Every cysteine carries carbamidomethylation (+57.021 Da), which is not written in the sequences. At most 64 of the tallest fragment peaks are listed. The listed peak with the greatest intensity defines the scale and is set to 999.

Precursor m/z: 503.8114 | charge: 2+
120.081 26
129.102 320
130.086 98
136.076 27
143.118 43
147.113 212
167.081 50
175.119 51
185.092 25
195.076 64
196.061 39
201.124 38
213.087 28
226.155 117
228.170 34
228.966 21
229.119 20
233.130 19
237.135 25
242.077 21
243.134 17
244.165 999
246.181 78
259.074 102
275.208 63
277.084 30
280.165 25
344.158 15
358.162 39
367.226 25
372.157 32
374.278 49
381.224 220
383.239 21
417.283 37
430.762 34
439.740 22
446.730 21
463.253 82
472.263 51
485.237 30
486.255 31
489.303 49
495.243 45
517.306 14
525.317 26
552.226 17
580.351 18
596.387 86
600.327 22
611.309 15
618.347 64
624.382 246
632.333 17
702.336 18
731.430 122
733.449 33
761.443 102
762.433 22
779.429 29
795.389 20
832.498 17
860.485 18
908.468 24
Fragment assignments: 147.113 (y1), 246.181 (y2), 383.239 (y3), 525.317 (b5), 624.382 (b6), 761.443 (b7), 381.224 (b7++), 430.762 (b8++), 129.102 (y1-H2O), 130.086 (y1-NH3), 228.170 (y2-H2O), 832.498 (y8-H2O), 596.387 (a6), 733.449 (a7)
Best hit: RGIPTVHVK (medium); else RGLPTVHVK (very low)
Leucine and isoleucine cannot be told apart here.

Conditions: Experimental condition: organism: Metallosphaera javensis; material: whole cells; treatment: none (host monoculture). Digestion of the proteins employed trypsin. MS instrument: Orbitrap Exploris 480 | fragmentation: HCD.